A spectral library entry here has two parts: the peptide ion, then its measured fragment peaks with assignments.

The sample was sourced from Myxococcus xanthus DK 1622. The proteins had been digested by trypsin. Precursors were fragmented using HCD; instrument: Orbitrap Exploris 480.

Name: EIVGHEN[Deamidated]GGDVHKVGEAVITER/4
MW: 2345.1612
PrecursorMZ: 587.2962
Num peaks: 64
259.65 10 y4++
327.20 11
343.20 36
344.20 49
370.17 16
405.21 69 y3
415.22 12
459.22 14
472.30 23
494.26 9
494.77 30
495.26 15
518.29 100 y4
529.80 15
561.94 15
566.27 12
569.30 11
571.28 18
571.60 10
577.83 16
578.33 17
578.80 18
579.28 9
582.80 22 prec-H2O++++
583.05 20 prec-NH3++++
590.32 10
591.26 14
594.97 25
595.30 31
604.29 10 y17+++
617.36 20 y5
619.85 12 y11++
634.31 15
636.85 26
662.31 41
669.00 15 y19+++
669.66 9
686.39 16
688.39 11 y6
702.02 34 y20+++
703.40 12
715.71 15
716.04 25
749.40 12
749.73 20
750.38 24
761.38 24
772.86 9
841.41 9 y16++
849.44 19
856.38 24
856.90 24 b17-NH3++
874.45 17 y8
876.41 41
902.50 14
905.94 28 y17++
906.94 9
942.52 10
943.54 44
962.52 10
973.54 13 y9
974.52 14
989.49 47
991.41 11 b10-H2O
Chance of being right: 90%

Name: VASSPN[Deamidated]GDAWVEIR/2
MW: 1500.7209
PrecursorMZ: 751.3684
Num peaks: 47
258.15 6 b3
282.14 2
288.20 9 y2
299.17 2
300.16 3
309.16 3
317.18 1 a4
327.17 12 b4-H2O
345.18 3 b4
385.14 3 int. PN[Deamidated]GD
392.19 1
417.25 5 y3
490.22 1
516.31 5 y4
537.28 28
570.28 2 y10-H2O++
579.28 100 y10++
580.28 2
613.80 4 y11-H2O++
614.29 2
622.80 14 y11++
648.31 5
657.30 2 y12-H2O++
666.31 1
702.40 4 y5
724.35 1
733.36 5
734.35 2
742.36 3 prec-H2O++
773.43 8 y6
776.32 4
777.32 4
870.37 2
888.46 3 y7
889.43 2
890.41 2
945.48 10 y8
975.47 1
1037.47 1
1060.51 16 y9
1070.46 1
1139.55 3 y10-H2O
1157.56 54 y10
1244.59 4 y11
1266.53 2
1331.63 10 y12
1402.65 2 y13
Chance of being right: 99%